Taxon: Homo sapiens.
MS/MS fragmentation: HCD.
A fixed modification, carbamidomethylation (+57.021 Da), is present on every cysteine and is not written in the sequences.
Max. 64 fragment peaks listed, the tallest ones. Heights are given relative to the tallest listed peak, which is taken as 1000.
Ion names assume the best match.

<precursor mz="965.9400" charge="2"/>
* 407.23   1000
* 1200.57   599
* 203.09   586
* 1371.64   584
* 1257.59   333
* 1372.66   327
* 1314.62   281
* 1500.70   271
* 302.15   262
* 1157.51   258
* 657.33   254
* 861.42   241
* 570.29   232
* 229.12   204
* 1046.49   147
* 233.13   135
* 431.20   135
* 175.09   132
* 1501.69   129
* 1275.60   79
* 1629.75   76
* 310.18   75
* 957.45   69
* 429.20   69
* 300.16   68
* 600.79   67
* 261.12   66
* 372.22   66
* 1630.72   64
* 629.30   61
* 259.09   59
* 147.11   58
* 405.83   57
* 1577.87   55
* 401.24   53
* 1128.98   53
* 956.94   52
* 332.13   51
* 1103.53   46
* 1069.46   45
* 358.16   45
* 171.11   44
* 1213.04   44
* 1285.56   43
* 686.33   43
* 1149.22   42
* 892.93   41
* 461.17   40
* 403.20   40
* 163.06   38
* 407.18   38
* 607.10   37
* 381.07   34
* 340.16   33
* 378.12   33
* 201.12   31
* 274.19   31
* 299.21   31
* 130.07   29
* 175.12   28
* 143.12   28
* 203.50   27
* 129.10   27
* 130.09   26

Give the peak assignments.
y3+ (407.23); y11+ (1200.57); b2+ (203.09); y14+ (1371.64); y12+ (1257.59); y13+ (1314.62); b3+ (302.15); y5+ (657.33); y7+ (861.42); y4+ (570.29); internal VE (229.12); y9+ (1046.49); internal YP-CO (233.13); b4+ (431.20); a2+ (175.09); y2+ (310.18); prec-H2O++ iso1 (957.45); internal AVEE (429.20); internal AVE (300.16); y11++ (600.79); internal YP (261.12); y12++ (629.30); internal EE (259.09); y1+ (147.11); prec-H2O++ (956.94); y10+ (1103.53); internal VEE (358.16); internal AV (171.11); y14++ (686.33); a4+ (403.20); internal PGGQ (340.16); internal VE-CO (201.12); internal AV-CO (143.12); y1-H2O+ (129.10); y1-NH3+ (130.09)

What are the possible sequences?
MAVEEGGGPGGQGFSYPYK - 99%

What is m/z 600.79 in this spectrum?
The peak at m/z 600.79 comes from y11++, that is, the last 11 residues (PGGQGFSYPYK), charge 2+.

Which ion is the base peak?
m/z 407.23 represents y3+, namely the last 3 residues (PYK), charge 1+.